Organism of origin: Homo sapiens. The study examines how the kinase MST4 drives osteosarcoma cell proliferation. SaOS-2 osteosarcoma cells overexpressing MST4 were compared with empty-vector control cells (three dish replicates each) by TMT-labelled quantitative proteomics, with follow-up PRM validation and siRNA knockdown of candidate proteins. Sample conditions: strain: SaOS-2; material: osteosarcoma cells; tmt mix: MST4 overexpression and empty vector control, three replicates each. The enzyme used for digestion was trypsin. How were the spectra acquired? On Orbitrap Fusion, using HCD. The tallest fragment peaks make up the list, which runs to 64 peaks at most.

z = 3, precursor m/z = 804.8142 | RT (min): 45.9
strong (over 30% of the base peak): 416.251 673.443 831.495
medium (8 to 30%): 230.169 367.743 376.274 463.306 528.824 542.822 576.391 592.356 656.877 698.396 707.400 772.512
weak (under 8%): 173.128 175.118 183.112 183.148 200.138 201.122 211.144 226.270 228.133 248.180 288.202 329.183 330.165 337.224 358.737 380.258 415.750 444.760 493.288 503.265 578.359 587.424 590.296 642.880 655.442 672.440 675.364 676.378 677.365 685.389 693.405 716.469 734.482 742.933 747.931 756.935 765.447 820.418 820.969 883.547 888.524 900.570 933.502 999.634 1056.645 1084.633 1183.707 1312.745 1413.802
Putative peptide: [TMT6plex]-K[TMT6plex]EN[Deamidated]GPVVETVQVPLSK[TMT6plex] (99%)
Calculated monoisotopic mass: 2411.4244 Da
Mass error: -1.5 ppm
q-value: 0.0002
Source protein: Polyribonucleotide nucleotidyltransferase 1, mitochondrial (PNPT1, Q8TCS8)
Precursor neutral mass: 2411.421 Da
Ion assignments: {"y1": 376.27, "y2": 463.31, "y3": 576.39, "y4": 673.44, "y4^2": 337.22, "y5": 772.51, "y6": 900.57, "y7": 999.63, "b1": 587.42, "b2": 716.47, "b2^2": 358.74, "b3": 831.50, "b3^2": 416.25, "b4": 888.52, "b4^2": 444.76, "b5^2": 493.29, "b6": 1084.63, "b6^2": 542.82, "b7": 1183.71, "b7^2": 592.36, "b8": 1312.75, "b8^2": 656.88, "b9": 1413.80, "b9^2": 707.40, "b10^2": 756.94, "b11^2": 820.97, "y6-NH3": 883.55, "b9-H2O^2": 698.40, "b10-H2O^2": 747.93, "a6": 1056.65, "internal-TV-CO": 173.13, "internal-TV-H2O": 183.11, "internal-PL-CO": 183.15, "internal-VQ-CO": 200.14, "internal-TV": 201.12, "internal-PL": 211.14, "internal-VQ": 228.13, "internal-TVQ": 329.18, "internal-VET": 330.17, "cleaved tag": 230.17}